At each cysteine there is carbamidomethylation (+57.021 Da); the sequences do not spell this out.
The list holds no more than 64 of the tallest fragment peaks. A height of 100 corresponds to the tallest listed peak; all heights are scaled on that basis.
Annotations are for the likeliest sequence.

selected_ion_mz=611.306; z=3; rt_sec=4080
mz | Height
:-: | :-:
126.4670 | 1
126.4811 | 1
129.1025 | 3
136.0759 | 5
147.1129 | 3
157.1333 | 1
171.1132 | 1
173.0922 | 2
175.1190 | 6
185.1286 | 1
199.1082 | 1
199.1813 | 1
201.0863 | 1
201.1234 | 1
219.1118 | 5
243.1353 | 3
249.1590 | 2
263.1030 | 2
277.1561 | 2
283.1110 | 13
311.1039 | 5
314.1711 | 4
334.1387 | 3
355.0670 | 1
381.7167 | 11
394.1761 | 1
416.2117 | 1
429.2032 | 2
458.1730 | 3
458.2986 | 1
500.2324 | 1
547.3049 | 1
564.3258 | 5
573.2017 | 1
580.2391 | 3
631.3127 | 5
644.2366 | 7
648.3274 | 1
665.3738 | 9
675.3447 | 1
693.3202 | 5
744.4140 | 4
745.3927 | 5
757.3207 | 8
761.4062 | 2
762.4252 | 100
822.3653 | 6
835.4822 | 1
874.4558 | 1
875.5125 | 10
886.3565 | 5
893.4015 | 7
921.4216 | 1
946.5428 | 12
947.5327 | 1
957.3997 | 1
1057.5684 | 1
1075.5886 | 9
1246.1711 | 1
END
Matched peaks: 175.12: y1 +R; 564.33: y4 +NFK; 665.37: y5 +T; 762.43: y6 +P; 381.72: y6^2; 875.51: y7 +L; 946.54: y8 +A; 1075.59: y9 +E; 761.41: y13^2; 311.10: b2 +M[+15.9949]Y; 458.17: b3 +F; 573.20: b4 +D; 644.24: b5 +A; 757.32: b6 +L; 886.36: b7 +E; 957.40: b8 +A; 547.30: y4-17; 744.41: y6-18; 745.39: y6-17; 1057.57: y9-18; 394.18: b3-64; 580.24: b5-64; 693.32: b6-64; 822.37: b7-64; 893.40: b8-64; 283.11: a2; 157.13: internal AL-28; 171.11: internal PT-28; 173.09: internal EA-28; 185.13: internal AL; 199.11: internal PT; 201.09: internal EA; 243.14: internal LE; 263.10: internal FD; 314.17: internal ALE; 334.14: internal FDA; 136.08: Y immonium
Rank 1: M[+15.9949]YFDALEALPTNFKR
ID confidence: 99%
Mods: oxidation on M1
Molecular formula: C84H126N20O24S
Calculated monoisotopic mass: 1830.8975 Da
Bond coverage: 11 of 14

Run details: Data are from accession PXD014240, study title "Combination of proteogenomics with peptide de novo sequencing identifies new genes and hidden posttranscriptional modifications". Sample origin: Sordaria macrospora. Sample details: strain: R19027 (wild type); genotype: wild type; genome: PRJNA391581; material: mycelium; time: 7 days; medium: BMM liquid medium; method: trypsin digestion, pH 8. The proteins had been digested by trypsin.